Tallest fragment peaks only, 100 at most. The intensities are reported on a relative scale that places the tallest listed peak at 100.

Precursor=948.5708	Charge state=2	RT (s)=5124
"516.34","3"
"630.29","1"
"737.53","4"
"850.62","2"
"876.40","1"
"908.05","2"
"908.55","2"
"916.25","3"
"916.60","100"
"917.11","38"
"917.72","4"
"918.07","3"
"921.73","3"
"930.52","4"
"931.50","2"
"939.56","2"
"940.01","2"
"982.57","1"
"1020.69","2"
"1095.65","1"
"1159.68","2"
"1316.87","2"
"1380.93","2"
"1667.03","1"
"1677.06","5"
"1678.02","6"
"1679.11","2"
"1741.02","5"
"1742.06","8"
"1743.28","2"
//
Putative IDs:
#1 [TMTpro]-K[TMTpro]LAVNM[Oxidation]VPFPR, 0.90
Modifications: a TMTpro tag on the N-terminus, a TMTpro tag on K1 and oxidation on M6
Calculated mass: 1895.1312 Da
Mass error: -2.2 ppm
Cleavages seen: 4 of 10
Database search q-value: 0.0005
Measured neutral mass: 1895.127 Da
Residues whose order the peaks leave open: V4-V7, P8-R11
Labelled peaks: 516.34 (y4+); 1159.68 (y10+); 737.53 (b1+ +[TMTpro]-K[TMTpro]); 850.62 (b2+ +L); 921.73 (b3+ +A); 1380.93 (b7+)

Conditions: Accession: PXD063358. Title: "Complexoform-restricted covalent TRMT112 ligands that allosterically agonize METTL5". Biological source: Homo sapiens. Sample details: strain: Ramos; material: cells; extract: streptavidin enrichment of probe-labelled proteins (protein-directed ABPP); method: TMT multiplex, MS3, Orbitrap; multiplexed conditions: DMSO or competitors FWG-1A, FWG-1B, FWG-2A, FWG-2B (50 µM, 3 h) followed by alkyne probes FWG-3A, FWG-3B, FWG-4A, FWG-4B (10 µM, 1 h); fraction: 03. Protein cleavage by trypsin. The fragmentation method was CID. Low-resolution MS/MS; allow 0.5 m/z on fragment masses.